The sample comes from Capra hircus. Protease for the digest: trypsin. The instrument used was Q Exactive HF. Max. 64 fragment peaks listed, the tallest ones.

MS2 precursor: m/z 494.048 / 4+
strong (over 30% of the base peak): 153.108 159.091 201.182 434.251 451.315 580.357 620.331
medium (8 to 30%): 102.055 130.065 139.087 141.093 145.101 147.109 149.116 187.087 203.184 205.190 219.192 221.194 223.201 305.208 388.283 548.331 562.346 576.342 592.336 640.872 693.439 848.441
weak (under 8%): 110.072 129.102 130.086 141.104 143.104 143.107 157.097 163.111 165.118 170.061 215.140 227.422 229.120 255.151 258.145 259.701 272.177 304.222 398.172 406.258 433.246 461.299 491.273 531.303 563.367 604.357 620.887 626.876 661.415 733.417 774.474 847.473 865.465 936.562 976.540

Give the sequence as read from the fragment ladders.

The precursor is at m/z 494.048, its charge is 4+, and its neutral mass is 1972.163 Da.

y-ion series, C-terminus onward, starting at 19.018 (water plus a proton):
y1 451.315: +432.297 = K(+304.21)
y2 580.357: +129.042 = E
y3 693.439: +113.082 = L/I
End of the y ladder to MH+: 1279.73 = an unassigned stretch

Beginning at a proton (1.007), read the b ions from the N-terminus:
b1 434.251: +433.244 = E with the terminal +304.21
b2 620.331: +186.080 = W
b3 733.417: +113.086 = L/I
b4 848.441: +115.024 = D

Joining the ladders at b 848.441 and y 693.439: 432.30 = K(+304.21)

This spectrum was matched to (+304.21)-EWLDK(+304.21)IEK(+304.21), which has a computed mass of 1972.176 Da. The ladders do not distinguish L from I.

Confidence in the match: almost certain
Peaks accounted for: 451.315 (y1), 580.357 (y2), 693.439 (y3), 563.367 (y4^2), 620.887 (y5^2), 434.251 (b1), 620.331 (b2), 733.417 (b3), 848.441 (b4), 640.872 (b5^2), 562.346 (y2-H2O), 406.258 (a1), 592.336 (a2), 548.331 (internal DK(+304.21)), 661.415 (internal LDK(+304.21)), 102.055 (immonium E), 159.091 (immonium W), 305.208 (cleaved tag)